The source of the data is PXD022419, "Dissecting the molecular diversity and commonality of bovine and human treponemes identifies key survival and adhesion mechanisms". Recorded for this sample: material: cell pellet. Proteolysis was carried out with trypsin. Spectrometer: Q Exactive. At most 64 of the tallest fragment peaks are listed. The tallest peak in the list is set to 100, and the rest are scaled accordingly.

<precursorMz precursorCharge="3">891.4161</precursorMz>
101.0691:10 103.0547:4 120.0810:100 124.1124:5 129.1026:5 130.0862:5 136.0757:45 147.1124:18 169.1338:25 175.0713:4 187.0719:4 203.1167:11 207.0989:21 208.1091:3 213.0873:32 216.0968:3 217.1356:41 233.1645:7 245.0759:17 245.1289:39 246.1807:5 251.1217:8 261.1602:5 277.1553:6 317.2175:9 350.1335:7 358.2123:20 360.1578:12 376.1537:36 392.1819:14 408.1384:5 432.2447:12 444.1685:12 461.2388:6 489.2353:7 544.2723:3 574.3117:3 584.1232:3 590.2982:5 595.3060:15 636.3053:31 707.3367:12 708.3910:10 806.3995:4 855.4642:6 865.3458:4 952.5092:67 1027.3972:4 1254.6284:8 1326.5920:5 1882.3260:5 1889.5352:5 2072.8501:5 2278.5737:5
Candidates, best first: {"LMDEYPDYLFMSSQPFLYDAVK": "confident, 99%"}
Modifications: none
Mass error: +1.4 ppm
Bond coverage: 12 of 21
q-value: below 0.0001
Neutral mass: 2671.226 Da
Interpreted peaks:
101.0691:10[immonium Q] 103.0547:4[unassigned] 120.0810:100[immonium F] 124.1124:5[unassigned] 129.1026:5[y1-H2O+] 130.0862:5[y1-NH3+] 136.0757:45[immonium Y] 147.1124:18[y1+] 169.1338:25[unassigned] 175.0713:4[internal-SS] 187.0719:4[internal-DA] 203.1167:11[unassigned] 207.0989:21[unassigned] 208.1091:3[y4-NH3++] 213.0873:32[internal-PD] 216.0968:3[internal-SQ] 217.1356:41[a2+] 233.1645:7[internal-LF-CO] 245.0759:17[internal-DE] 245.1289:39[b2+] 246.1807:5[y2+] 251.1217:8[unassigned] 261.1602:5[internal-LF] 277.1553:6[internal-YL] 317.2175:9[y3+] 350.1335:7[internal-YDA] 358.2123:20[internal-PFL] 360.1578:12[b3+] 376.1537:36[unassigned] 392.1819:14[internal-DYL] 408.1384:5[internal-DEY] 432.2447:12[y4+] 444.1685:12[unassigned] 461.2388:6[unassigned] 489.2353:7[internal-PDYL] 544.2723:3[unassigned] 574.3117:3[unassigned] 584.1232:3[unassigned] 590.2982:5[unassigned] 595.3060:15[y5+] 636.3053:31[internal-PDYLF] 707.3367:12[internal-PFLYDA] 708.3910:10[y6+] 806.3995:4[unassigned] 855.4642:6[y7+] 865.3458:4[unassigned] 952.5092:67[y8+] 1027.3972:4[b8+] 1254.6284:8[y11+] 1326.5920:5[unassigned] 1882.3260:5[unassigned] 1889.5352:5[unassigned] 2072.8501:5[unassigned] 2278.5737:5[unassigned]